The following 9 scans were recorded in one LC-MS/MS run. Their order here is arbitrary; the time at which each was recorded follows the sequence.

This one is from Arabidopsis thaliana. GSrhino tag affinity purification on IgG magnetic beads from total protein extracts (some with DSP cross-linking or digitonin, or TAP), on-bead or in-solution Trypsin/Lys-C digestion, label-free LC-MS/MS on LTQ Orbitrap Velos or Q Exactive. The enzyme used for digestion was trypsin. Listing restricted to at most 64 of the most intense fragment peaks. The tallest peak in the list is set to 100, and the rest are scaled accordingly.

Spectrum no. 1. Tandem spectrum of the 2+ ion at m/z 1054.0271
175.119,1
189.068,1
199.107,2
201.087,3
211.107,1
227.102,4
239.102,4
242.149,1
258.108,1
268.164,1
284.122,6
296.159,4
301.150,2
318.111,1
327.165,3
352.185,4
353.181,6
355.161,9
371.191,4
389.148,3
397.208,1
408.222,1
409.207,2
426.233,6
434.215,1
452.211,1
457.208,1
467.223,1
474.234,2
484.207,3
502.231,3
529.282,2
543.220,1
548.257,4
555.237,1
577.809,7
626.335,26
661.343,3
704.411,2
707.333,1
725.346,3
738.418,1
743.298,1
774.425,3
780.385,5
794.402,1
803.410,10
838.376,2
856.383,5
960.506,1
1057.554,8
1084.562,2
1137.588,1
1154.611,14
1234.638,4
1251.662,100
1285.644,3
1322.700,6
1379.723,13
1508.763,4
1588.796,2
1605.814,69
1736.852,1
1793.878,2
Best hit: EALGMPEGAPPPWLINMQR
Reliability: firm, 99%
Identified fragments: 175.119 is y1, 189.068 is int(GM), 199.107 is int(PE-CO), 201.087 is b2, 227.102 is int(PE), 242.149 is int(ALG), 258.108 is int(EGA), 284.122 is int(PEG), 296.159 is b3-H2O, 353.181 is b4-H2O, 355.161 is int(PEGA), 371.191 is b4, 434.215 is y3, 452.211 is int(PEGAP), 474.234 is a5, 502.231 is b5, 548.257 is y4, 577.809 is y9^2, 626.335 is y10^2, 661.343 is y5, 704.411 is int(PPPWLI), 774.425 is y6, 794.402 is y14-H2O^2, 803.410 is y14^2, 838.376 is b9-H2O, 856.383 is b9, 960.506 is y7, 1057.554 is y8, 1137.588 is y9-NH3, 1154.611 is y9, 1234.638 is y10-NH3, 1251.662 is y10, 1322.700 is y11, 1379.723 is y12, 1508.763 is y13, 1588.796 is y14-NH3, 1605.814 is y14, 1736.852 is y15, 1793.878 is y16
Recorded at 44.5 min

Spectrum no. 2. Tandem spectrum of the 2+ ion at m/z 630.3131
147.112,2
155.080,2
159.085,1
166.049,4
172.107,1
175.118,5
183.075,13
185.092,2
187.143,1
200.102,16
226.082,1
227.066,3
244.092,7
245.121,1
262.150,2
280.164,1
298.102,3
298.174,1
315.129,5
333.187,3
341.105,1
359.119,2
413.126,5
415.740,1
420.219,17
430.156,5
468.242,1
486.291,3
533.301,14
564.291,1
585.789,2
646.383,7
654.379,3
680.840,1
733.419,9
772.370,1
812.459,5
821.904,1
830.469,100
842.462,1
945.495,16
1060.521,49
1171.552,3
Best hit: AQDDPSLISASR
Reliability: firm, 99%
Identified fragments: 172.107 is a2, 175.118 is y1, 183.075 is b2-NH3, 185.092 is int(PS), 200.102 is b2, 244.092 is int(QD), 245.121 is y2-NH3, 262.150 is y2, 280.164 is int(PSL-H2O), 298.102 is b3-NH3, 298.174 is int(PSL), 315.129 is b3, 333.187 is y3, 359.119 is int(QDD), 413.126 is b4-NH3, 415.740 is y8^2, 420.219 is y4, 430.156 is b4, 533.301 is y5, 585.789 is y11-H2O^2, 646.383 is y6, 733.419 is y7, 812.459 is y8-H2O, 830.469 is y8, 945.495 is y9, 1060.521 is y10, 1171.552 is y11-NH3
Recorded at 35.3 min

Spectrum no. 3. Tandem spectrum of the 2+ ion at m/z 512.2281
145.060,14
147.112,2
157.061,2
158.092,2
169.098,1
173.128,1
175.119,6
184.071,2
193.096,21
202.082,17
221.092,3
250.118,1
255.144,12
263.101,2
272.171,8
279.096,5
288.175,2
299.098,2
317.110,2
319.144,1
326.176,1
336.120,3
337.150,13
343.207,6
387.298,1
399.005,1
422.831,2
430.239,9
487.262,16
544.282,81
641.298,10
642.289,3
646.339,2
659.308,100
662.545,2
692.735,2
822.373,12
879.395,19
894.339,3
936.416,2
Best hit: SGGYDGGSAPR
Reliability: firm, 99%
Identified fragments: 145.060 is b2, 158.092 is y1-NH3, 169.098 is int(AP), 175.119 is y1, 184.071 is b3-H2O, 193.096 is int(GY-CO), 202.082 is b3, 221.092 is int(GY), 255.144 is y2-NH3, 272.171 is y2, 279.096 is int(YD), 317.110 is int(DGGS), 336.120 is int(GYD), 343.207 is y3, 430.239 is y4, 487.262 is y5, 544.282 is y6, 641.298 is y7-H2O, 659.308 is y7, 822.373 is y8, 879.395 is y9, 936.416 is y10
Recorded at 27.7 min

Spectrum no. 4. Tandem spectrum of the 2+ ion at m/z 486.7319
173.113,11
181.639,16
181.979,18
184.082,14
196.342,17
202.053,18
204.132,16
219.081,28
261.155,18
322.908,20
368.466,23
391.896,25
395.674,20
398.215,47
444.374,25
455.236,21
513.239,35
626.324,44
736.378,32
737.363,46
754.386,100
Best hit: AM[Oxidation]QIDHGGK
Reliability: firm, 99%
Identified fragments: 204.132 is y2, 219.081 is b2, 261.155 is y3, 398.215 is y4, 513.239 is y5, 626.324 is y6, 736.378 is y7-H2O, 737.363 is y7-NH3, 754.386 is y7
Recorded at 25.1 min

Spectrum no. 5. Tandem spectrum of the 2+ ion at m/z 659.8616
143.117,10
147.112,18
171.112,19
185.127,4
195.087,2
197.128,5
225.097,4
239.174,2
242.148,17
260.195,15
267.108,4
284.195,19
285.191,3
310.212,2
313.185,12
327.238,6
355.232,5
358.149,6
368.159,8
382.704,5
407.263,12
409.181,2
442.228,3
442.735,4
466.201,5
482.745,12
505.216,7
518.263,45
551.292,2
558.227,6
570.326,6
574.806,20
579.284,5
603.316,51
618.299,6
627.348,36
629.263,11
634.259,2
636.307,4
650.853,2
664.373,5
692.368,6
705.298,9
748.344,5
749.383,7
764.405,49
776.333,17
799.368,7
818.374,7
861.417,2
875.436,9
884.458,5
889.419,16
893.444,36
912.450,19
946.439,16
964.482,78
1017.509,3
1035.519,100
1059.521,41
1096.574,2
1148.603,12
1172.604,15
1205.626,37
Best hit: IGIAAEHGYFLK
Reliability: firm, 99%
Identified fragments: 143.117 is a2, 147.112 is y1, 171.112 is b2, 185.127 is int(IA), 195.087 is int(HG), 242.148 is int(GIA), 260.195 is y2, 267.108 is int(EH), 284.195 is b3, 313.185 is int(GIAA), 327.238 is a4, 355.232 is b4, 358.149 is int(HGY), 368.159 is int(GYF), 382.704 is y6^2, 407.263 is y3, 409.181 is int(AAEH), 482.745 is y8^2, 505.216 is int(HGYF), 518.263 is y9^2, 570.326 is y4, 574.806 is y10^2, 603.316 is y11^2, 627.348 is y5, 650.853 is prec-H2O^2, 664.373 is a7, 692.368 is b7, 749.383 is b8, 764.405 is y6, 875.436 is y7-H2O, 884.458 is a9, 893.444 is y7, 912.450 is b9, 964.482 is y8, 1017.509 is y9-H2O, 1035.519 is y9, 1059.521 is b10, 1148.603 is y10, 1172.604 is b11, 1205.626 is y11
Recorded at 39.7 min

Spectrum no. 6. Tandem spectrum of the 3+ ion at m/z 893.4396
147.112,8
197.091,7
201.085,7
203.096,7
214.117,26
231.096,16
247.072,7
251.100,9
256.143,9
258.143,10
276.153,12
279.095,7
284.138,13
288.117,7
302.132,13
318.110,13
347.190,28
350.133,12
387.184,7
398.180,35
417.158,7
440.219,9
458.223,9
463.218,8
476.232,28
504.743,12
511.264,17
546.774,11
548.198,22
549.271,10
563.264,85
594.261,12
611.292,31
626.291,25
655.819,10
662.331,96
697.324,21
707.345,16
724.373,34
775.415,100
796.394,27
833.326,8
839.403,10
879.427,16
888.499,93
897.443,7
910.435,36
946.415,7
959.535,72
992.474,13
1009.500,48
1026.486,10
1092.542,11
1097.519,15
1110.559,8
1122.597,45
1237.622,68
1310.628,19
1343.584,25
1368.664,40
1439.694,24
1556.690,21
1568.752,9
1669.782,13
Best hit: VNPWNIDAVTEAMDYALIVSEAEK
Reliability: firm, 99%
Identified fragments: 147.112 is y1, 197.091 is b2-NH3, 201.085 is int(EA), 214.117 is b2, 231.096 is int(TE), 247.072 is int(MD), 251.100 is int(DY-CO), 256.143 is int(PW-CO), 258.143 is y2-H2O, 276.153 is y2, 279.095 is int(DY), 284.138 is int(PW), 288.117 is int(SEA), 302.132 is int(TEA), 318.110 is int(AMD), 347.190 is y3, 350.133 is int(DYA), 387.184 is int(DAVT), 398.180 is int(NPW), 417.158 is int(SEAE), 458.223 is y4-H2O, 463.218 is int(DYAL), 476.232 is y4, 511.264 is int(PWNI), 563.264 is y5, 594.261 is b5-NH3, 611.292 is b5, 626.291 is int(PWNID), 662.331 is y6, 697.324 is int(PWNIDA), 707.345 is b6-NH3, 724.373 is b6, 775.415 is y7, 839.403 is b7, 888.499 is y8, 910.435 is b8, 959.535 is y9, 992.474 is b9-NH3, 1009.500 is b9, 1092.542 is b10-H2O, 1110.559 is b10, 1122.597 is y10, 1237.622 is y11, 1310.628 is b12, 1368.664 is y12, 1439.694 is y13, 1556.690 is b14, 1568.752 is y14, 1669.782 is y15
Recorded at 46.4 min

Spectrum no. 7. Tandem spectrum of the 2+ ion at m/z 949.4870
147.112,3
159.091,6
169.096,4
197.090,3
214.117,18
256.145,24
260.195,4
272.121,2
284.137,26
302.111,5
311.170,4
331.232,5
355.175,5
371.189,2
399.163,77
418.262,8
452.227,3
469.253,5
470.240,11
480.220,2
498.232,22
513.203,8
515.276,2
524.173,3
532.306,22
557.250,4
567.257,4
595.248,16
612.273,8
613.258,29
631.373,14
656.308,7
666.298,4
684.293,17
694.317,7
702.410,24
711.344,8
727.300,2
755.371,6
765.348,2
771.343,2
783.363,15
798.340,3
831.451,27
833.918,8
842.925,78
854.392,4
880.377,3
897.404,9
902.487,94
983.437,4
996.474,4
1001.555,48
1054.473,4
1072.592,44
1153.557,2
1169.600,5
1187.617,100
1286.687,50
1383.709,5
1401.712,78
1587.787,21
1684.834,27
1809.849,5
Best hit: VNPWDVDAVAEAVNSALK
Reliability: firm, 99%
Identified fragments: 147.112 is y1, 159.091 is imm W, 197.090 is b2-NH3, 214.117 is b2, 256.145 is int(PW-CO), 260.195 is y2, 272.121 is int(AEA), 284.137 is int(PW), 302.111 is int(WD), 311.170 is b3, 331.232 is y3, 371.189 is int(AVAE), 399.163 is int(PWD), 418.262 is y4, 480.220 is b4-NH3, 498.232 is int(PWDV), 513.203 is int(NPWD), 515.276 is y5-NH3, 532.306 is y5, 595.248 is b5-NH3, 612.273 is b5, 613.258 is int(PWDVD), 631.373 is y6, 684.293 is int(PWDVDA), 694.317 is b6-NH3, 702.410 is y7, 711.344 is b6, 831.451 is y8, 833.918 is y16-H2O^2, 842.925 is y16^2, 880.377 is b8-NH3, 897.404 is b8, 902.487 is y9, 996.474 is b9, 1001.555 is y10, 1072.592 is y11, 1169.600 is y12-H2O, 1187.617 is y12, 1286.687 is y13, 1383.709 is y14-H2O, 1401.712 is y14, 1587.787 is y15, 1684.834 is y16
Recorded at 45.7 min

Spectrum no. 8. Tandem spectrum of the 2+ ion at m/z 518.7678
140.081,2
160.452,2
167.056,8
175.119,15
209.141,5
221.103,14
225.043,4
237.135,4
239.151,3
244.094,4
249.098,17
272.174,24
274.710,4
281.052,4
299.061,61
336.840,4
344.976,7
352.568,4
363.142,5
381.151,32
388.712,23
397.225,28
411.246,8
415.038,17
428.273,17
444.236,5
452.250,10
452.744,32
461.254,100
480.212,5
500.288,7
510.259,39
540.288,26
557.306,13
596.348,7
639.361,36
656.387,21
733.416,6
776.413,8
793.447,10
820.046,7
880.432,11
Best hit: DQHVERPR
Reliability: firm, 99%
Identified fragments: 175.119 is y1, 209.141 is int(HV-CO), 237.135 is int(HV), 244.094 is b2, 272.174 is y2, 363.142 is b3-H2O, 381.151 is b3, 388.712 is y6-NH3^2, 397.225 is y6^2, 411.246 is y3-NH3, 428.273 is y3, 452.250 is y7-H2O^2, 452.744 is y7-NH3^2, 461.254 is y7^2, 480.212 is b4, 510.259 is prec-NH3^2, 540.288 is y4-NH3, 557.306 is y4, 639.361 is y5-NH3, 656.387 is y5, 776.413 is y6-NH3, 793.447 is y6
Recorded at 25.8 min

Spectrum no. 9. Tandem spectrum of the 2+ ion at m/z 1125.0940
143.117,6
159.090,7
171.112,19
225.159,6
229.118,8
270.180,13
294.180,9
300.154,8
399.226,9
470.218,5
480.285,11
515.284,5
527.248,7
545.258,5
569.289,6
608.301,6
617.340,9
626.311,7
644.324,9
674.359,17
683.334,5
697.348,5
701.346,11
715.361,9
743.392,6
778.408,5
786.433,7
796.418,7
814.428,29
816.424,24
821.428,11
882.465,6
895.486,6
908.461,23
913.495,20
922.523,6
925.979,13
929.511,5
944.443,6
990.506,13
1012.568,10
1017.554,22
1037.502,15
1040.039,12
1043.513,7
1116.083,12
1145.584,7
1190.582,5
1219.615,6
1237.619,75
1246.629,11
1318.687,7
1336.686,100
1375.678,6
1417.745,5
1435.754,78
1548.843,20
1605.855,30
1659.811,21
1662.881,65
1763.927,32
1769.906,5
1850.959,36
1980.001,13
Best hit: VAVESTGGLVVLSESFGHSVFK
Reliability: firm, 99%
Identified fragments: 143.117 is a2, 171.112 is b2, 229.118 is int(VE), 270.180 is b3, 294.180 is y2, 300.154 is int(AVE), 399.226 is b4, 480.285 is y4, 569.289 is b6-H2O, 617.340 is y5, 626.311 is b7-H2O, 644.324 is b7, 674.359 is y6, 683.334 is b8-H2O, 701.346 is b8, 786.433 is a9, 796.418 is b9-H2O, 814.428 is b9, 821.428 is y7, 882.465 is y17^2, 895.486 is b10-H2O, 908.461 is y8, 913.495 is b10, 925.979 is y18^2, 990.506 is y19^2, 1012.568 is b11, 1037.502 is y9, 1040.039 is y20^2, 1116.083 is prec-H2O^2, 1219.615 is y11-H2O, 1237.619 is y11, 1318.687 is y12-H2O, 1336.686 is y12, 1417.745 is y13-H2O, 1435.754 is y13, 1548.843 is y14, 1605.855 is y15, 1662.881 is y16, 1763.927 is y17, 1769.906 is b18, 1850.959 is y18, 1980.001 is y19
Probable co-eluting peptide: WNSNSPWETSELPADLSWK (2+), giving 816.424 is y7, 929.511 is y8, 1145.584 is y10, 1246.629 is y11, 1375.678 is y12
Recorded at 44.0 min